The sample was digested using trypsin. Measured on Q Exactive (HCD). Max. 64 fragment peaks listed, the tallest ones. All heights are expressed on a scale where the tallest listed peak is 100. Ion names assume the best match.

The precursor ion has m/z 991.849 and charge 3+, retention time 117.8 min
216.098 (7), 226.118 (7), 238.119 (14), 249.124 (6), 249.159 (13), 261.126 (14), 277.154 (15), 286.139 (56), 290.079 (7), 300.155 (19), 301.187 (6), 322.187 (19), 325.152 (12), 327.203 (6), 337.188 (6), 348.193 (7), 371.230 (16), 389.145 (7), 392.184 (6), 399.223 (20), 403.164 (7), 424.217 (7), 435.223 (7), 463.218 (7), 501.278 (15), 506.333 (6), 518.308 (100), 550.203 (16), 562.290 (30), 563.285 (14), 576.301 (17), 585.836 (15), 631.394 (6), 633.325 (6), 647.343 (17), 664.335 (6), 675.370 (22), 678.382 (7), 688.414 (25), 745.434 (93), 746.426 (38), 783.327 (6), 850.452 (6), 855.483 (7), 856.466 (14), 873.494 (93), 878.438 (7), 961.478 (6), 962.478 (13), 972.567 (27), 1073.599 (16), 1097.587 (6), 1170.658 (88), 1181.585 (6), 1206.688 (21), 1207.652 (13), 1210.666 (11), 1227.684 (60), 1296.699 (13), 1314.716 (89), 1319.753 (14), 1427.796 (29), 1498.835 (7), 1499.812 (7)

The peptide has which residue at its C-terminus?
R = arginine.

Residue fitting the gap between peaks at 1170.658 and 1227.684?
That is a gap of 57.026, so it matches glycine (G) (residue mass 57.021).

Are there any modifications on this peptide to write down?
None to report.

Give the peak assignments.
internal SQ (216.10), internal IY-CO (249.16), internal IY (277.15), b3 (286.14), internal ADI (300.16), y2 (322.19), internal YLA (348.19), a4 (371.23), internal DIY (392.18), b4 (399.22), internal YLAS (435.22), internal ADIY (463.22), y4-NH3 (501.28), y4 (518.31), b5 (562.29), y11++ (585.84), y5 (631.39), b6 (675.37), y6 (688.41), y7 (745.43), y8-NH3 (856.47), y8 (873.49), y9 (972.57), y10 (1073.60), y11 (1170.66), y12-NH3 (1210.67), y12 (1227.68), y13-H2O (1296.70), y13 (1314.72), y14 (1427.80), y15 (1498.84)

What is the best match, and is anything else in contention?
* VADIYLASQYTSYAISGPTVQGGLPVFR [confident]

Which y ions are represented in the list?
y2, y4, y5, y6, y7, y8, y9, y10, y11, y12, y13, y14 and y15.

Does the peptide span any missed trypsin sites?
Zero.

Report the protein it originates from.
Phospholipase B-like 1 (PLBD1, Q6P4A8), residues 494 to 521.

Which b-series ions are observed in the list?
b3, b4, b5 and b6.